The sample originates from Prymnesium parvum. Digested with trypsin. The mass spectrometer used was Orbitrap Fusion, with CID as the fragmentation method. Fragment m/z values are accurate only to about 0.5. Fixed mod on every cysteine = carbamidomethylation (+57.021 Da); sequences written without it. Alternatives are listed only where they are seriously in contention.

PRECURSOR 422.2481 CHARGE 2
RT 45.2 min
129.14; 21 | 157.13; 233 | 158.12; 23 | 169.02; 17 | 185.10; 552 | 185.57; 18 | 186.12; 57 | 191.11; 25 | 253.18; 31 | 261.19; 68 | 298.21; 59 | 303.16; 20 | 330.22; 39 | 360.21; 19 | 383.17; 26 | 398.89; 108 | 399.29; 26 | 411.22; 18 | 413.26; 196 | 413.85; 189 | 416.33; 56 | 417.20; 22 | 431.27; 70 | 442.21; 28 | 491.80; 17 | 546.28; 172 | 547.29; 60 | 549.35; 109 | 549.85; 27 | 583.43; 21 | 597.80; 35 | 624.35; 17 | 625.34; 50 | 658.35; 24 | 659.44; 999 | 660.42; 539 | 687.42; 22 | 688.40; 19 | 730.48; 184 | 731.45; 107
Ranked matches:
* IALDAVGGK - very strong
Molecular formula: C37H66N10O12
Calculated monoisotopic mass: 842.4862 Da
Precursor mass error: -5.4 ppm
Cleavages seen: 5 of 8
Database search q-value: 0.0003
Source protein: Sugar phosphate transporter domain-containing protein (AB1Y20_005503, A0AB34J6Q9)
Residues: 30-38
Taxon: Prymnesium parvum
Interpreted peaks: 261.19 is y3, 431.27 is y5, 546.28 is y6, 659.44 is y7, 330.22 is y7(2+), 730.48 is y8, 185.10 is b2, 298.21 is b3, 583.43 is b6, 129.14 is y1-H2O, 157.13 is a2, 547.29 is y6 isotope, 660.42 is y7 isotope, 731.45 is y8 isotope